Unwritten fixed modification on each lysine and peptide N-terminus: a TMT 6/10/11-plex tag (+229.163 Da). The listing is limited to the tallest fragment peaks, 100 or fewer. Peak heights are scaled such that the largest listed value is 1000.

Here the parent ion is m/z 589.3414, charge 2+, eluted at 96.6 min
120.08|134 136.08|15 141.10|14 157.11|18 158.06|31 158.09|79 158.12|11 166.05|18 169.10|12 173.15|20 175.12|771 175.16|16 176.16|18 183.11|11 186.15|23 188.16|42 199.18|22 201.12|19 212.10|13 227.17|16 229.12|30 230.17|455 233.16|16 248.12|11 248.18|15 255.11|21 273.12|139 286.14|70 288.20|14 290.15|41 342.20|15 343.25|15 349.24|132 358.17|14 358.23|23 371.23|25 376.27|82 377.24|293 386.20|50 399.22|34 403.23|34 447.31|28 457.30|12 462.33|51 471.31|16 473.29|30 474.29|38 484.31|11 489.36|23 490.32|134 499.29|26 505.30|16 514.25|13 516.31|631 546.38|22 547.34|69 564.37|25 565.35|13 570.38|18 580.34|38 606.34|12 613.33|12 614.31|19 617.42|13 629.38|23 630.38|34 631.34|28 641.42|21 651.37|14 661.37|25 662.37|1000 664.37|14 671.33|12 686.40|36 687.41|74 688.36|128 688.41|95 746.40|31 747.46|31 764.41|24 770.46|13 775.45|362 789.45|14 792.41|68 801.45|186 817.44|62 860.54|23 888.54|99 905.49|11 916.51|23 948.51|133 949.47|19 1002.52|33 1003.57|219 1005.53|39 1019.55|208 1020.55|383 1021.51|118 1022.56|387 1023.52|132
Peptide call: FIGDLLDR 99%
PTMs: only the fixed ones; Elemental formula: C51[13C]4H89N12[15N]O15; Monoisotopic mass: 1176.6706 Da; Explained intensity: 66%; Bonds covered: 7 of 7; Source protein: GEO07393p1 (Dmel\CG17124, Q9VKQ5); Species: Drosophila melanogaster; Precursor neutral mass: 1176.668 Da; Residues whose order the peaks leave open: none
Peak assignments:
  120.08 immonium F
  157.11 y1-H2O
  158.09 y1-NH3
  175.12 y1
  199.18 int LL-CO
  201.12 int DL-CO
  227.17 int LL
  229.12 int DL
  230.17 whole tag
  273.12 y2-NH3
  286.14 int IGD
  290.15 y2
  342.20 int DLL
  349.24 a1
  377.24 b1
  386.20 y3-NH3
  399.22 int IGDL
  403.23 y3
  462.33 a2
  490.32 b2
  499.29 y4-NH3
  516.31 y4
  547.34 b3
  580.34 prec-H2O++
  613.33 y5-H2O
  614.31 y5-NH3
  631.34 y5
  662.37 b4
  671.33 y6-NH3
  688.36 y6
  747.46 a5
  775.45 b5
  801.45 y7
  860.54 a6
  888.54 b6
  1003.57 b7

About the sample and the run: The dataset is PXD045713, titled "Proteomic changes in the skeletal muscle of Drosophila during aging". Taxonomy: Drosophila melanogaster. Sample details: run type: fraction series; strain: w1118; material: thorax (skeletal muscle), male; mixed conditions: age 1 week and 8 weeks; fraction: 1. The sample was digested using trypsin. The peptide ions were fragmented by HCD; the mass spectrometer was Orbitrap Fusion.